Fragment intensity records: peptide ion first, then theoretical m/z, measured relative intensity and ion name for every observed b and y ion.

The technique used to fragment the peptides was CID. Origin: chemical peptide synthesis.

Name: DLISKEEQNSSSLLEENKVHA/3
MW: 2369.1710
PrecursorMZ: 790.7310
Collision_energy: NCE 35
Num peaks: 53
227.114 4 y2
229.118 5 b2
279.168 4 b5^2
326.182 5 y3
342.202 6 b3
408.211 2 b7^2
413.706 4 y7^2
429.234 7 b4
454.277 4 y4
470.248 8 y8^2
472.240 4 b8^2
526.790 3 y9^2
529.262 5 b9^2
557.329 6 b5
568.320 9 y5
570.306 10 y10^2
572.778 12 b10^2
613.822 10 y11^2
616.294 10 b11^2
657.338 8 y12^2
659.810 10 b12^2
686.372 9 b6
697.363 25 y6
714.360 32 y13^2
716.352 16 b13^2
772.894 100 b14^2
778.389 35 y14^2
815.415 8 b7
826.405 26 y7
837.415 7 b15^2
842.910 12 y15^2
901.936 10 b16^2
907.432 42 y16^2
939.489 33 y8
943.473 11 b8
958.958 8 b17^2
971.479 33 y17^2
1014.995 65 y18^2
1023.005 9 b18^2
1052.573 8 y9
1057.516 8 b9
1071.537 18 y19^2
1072.540 60 b19^2
1128.079 3 y20^2
1139.605 9 y10
1141.069 8 b20^2
1144.548 5 b10
1226.638 4 y11
1231.580 4 b11
1313.670 1 y12
1318.612 2 b12
1431.696 4 b13
1544.780 2 b14

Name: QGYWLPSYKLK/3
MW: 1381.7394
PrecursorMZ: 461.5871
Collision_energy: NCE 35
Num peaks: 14
349.151 2 b3
368.224 100 y6^2
388.292 1 y3
424.766 46 y7^2
517.805 35 y8^2
535.230 3 b4
551.355 5 y4
562.282 2 b9^2
599.337 10 y9^2
618.824 3 b10^2
627.848 5 y10^2
638.387 10 y5
648.314 9 b5
735.440 49 y6

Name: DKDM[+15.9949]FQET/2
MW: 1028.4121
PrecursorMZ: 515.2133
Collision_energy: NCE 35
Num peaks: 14
244.129 2 b2
249.108 3 y2
359.156 5 b3
377.167 4 y3
391.163 2 b6^2
455.684 20 b7^2
457.700 5 y7^2
506.192 100 b4
524.235 2 y4
653.260 6 b5
671.271 4 y5
781.319 14 b6
786.297 7 y6
910.361 15 b7

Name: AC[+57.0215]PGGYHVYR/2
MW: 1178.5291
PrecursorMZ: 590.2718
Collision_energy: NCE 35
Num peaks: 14
175.119 1 y1
232.075 6 b2
338.182 2 y2
437.251 1 y3
474.738 100 y8^2
503.216 6 b9^2
554.753 3 y9^2
574.310 3 y4
737.373 1 y5
794.394 1 y6
842.361 2 b8
851.416 2 y7
948.469 46 y8
1005.425 2 b9

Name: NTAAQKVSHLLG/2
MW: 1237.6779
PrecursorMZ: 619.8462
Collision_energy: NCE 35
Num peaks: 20
216.098 19 b2
287.135 10 b3
302.207 2 y3
358.172 8 b4
439.266 10 y4
469.246 21 b9^2
476.782 2 y9^2
486.231 11 b5
512.301 23 y10^2
526.298 100 y5
562.825 4 y11^2
582.330 86 b11^2
713.394 9 b7
753.462 9 y7
800.426 7 b8
881.520 8 y8
937.485 9 b9
952.557 15 y9
1023.595 9 y10
1050.569 3 b10

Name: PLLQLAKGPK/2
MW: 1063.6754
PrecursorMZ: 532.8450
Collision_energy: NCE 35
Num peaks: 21
211.144 35 b2
244.166 4 y2
301.187 28 y3
324.228 15 b3
371.235 3 y7^2
411.266 6 b8^2
427.777 48 y8^2
429.282 12 y4
452.287 16 b4
459.792 3 b9^2
484.319 42 y9^2
500.319 33 y5
565.371 12 b5
613.403 49 y6
636.408 16 b6
741.462 58 y7
764.503 14 b7
821.524 7 b8
854.546 100 y8
918.577 2 b9
967.630 11 y9

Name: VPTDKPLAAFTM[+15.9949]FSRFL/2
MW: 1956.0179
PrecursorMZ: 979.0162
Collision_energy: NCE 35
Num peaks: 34
413.203 12 b4
435.271 1 y3
522.303 3 y4
541.298 27 b5
571.316 2 b11^2
638.351 3 b6
644.834 3 b12^2
669.372 5 y5
708.871 3 y12^2
751.435 9 b7
761.884 3 b14^2
772.918 49 y13^2
816.407 5 y6
822.472 17 b8
830.432 16 y14^2
839.935 20 b15^2
880.956 8 y15^2
893.509 12 b9
913.469 29 b16^2
917.455 11 y7
929.482 32 y16^2
1040.578 8 b10
1064.523 15 y8
1135.560 22 y9
1141.625 5 b11
1206.598 16 y10
1288.661 3 b12
1319.682 5 y11
1416.734 100 y12
1435.729 2 b13
1522.761 2 b14
1544.829 9 y13
1659.856 3 y14
1760.904 3 y15

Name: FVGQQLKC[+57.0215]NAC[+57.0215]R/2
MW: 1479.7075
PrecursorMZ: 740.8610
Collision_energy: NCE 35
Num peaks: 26
247.144 4 b2
304.166 1 b3
335.150 5 y2
404.681 2 y6^2
406.187 5 y3
432.224 4 b4
461.223 1 y7^2
481.250 1 b8^2
520.230 16 y4
525.253 4 y8^2
560.283 5 b5
589.282 3 y9^2
617.793 100 y10^2
667.327 14 y11^2
673.367 10 b6
680.260 70 y5
801.462 4 b7
808.355 56 y6
921.439 44 y7
961.492 4 b8
1049.498 29 y8
1075.535 3 b9
1146.572 4 b10
1177.557 2 y9
1234.578 17 y10
1306.603 4 b11